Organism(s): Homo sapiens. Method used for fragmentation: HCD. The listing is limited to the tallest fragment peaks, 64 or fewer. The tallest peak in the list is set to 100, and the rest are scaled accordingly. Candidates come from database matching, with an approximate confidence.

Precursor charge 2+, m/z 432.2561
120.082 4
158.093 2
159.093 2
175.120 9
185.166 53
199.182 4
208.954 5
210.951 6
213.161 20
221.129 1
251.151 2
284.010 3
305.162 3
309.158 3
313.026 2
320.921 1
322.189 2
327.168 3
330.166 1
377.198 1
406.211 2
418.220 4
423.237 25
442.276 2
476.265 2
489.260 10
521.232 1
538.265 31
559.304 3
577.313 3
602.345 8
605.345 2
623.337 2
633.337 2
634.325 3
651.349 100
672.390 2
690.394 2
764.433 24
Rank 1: VLLDTFR
Conf.: 0.85
Next best: VLIDTFR [0.15]
Molecular formula: C40H66N10O11
Calculated mass: 862.4913 Da
Precursor mass error: +7.4 ppm
Cleavages seen: 6 of 6
Neutral mass: 862.498 Da
Residues whose order the peaks leave open: none
Assignments (best match): 175.12 = y1, 322.19 = y2, 423.24 = y3, 538.27 = y4, 651.35 = y5, 764.43 = y6, 213.16 = b2, 158.09 = y1-NH3, 305.16 = y2-NH3, 406.21 = y3-NH3, 633.34 = y5-H2O, 634.33 = y5-NH3, 185.17 = a2, 330.17 = internal LDT, 120.08 = F immonium